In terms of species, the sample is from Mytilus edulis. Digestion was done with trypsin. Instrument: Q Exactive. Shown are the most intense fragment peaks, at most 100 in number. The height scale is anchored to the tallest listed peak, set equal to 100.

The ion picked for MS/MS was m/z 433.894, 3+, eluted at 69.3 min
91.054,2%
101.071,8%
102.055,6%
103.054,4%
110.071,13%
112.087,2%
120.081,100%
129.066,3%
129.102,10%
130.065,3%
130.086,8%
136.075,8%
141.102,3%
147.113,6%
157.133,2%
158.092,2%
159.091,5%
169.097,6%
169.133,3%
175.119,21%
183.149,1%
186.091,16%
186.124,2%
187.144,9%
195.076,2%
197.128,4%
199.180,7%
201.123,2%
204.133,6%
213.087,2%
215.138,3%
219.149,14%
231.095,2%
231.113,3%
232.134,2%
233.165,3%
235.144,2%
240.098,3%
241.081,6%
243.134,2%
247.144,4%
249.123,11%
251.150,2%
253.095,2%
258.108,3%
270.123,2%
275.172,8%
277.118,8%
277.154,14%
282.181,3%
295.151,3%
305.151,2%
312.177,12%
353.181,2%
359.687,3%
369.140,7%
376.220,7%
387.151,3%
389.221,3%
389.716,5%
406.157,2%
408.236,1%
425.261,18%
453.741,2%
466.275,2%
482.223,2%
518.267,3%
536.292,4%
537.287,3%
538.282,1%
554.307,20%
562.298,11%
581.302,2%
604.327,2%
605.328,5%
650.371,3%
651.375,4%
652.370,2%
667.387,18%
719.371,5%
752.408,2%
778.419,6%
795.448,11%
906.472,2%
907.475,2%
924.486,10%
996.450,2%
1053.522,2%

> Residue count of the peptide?
Its length is 10 residues.

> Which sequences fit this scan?
VFEEQLELHR
Estimated confidence: near certain
Next best: none

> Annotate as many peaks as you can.
101.071	immonium Q
102.055	immonium E
110.071	immonium H
112.087	immonium R-NH3
120.081	immonium F
158.092	y_1-NH3
175.119	y_1
215.138	int. LE-CO
219.149	a_2
240.098	int. EQ-H2O
243.134	int. LE
247.144	b_2
249.123	int. FE-CO
251.150	int. LH
258.108	int. EQ
277.118	int. FE
295.151	y_2-NH3
312.177	y_2
369.140	int. EEQ-H2O
387.151	int. EEQ
389.221	y_6-H2O++
389.716	y_6-NH3++
406.157	int. FEE
408.236	y_3-NH3
425.261	y_3
453.741	y_7-H2O++
518.267	y_8-H2O++
536.292	y_4-H2O
554.307	y_4
667.387	y_5
778.419	y_6-NH3
795.448	y_6
906.472	y_7-H2O
907.475	y_7-H2O isotope
924.486	y_7
1053.522	y_8

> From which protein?
PIK3R1_2_3 (MEDL_24458, A0A8S3S046), residues 2444 to 2453.

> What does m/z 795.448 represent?
m/z: 795.448 | Ion: y_6 | Description: the last 6 residues (QLELHR), charge 1+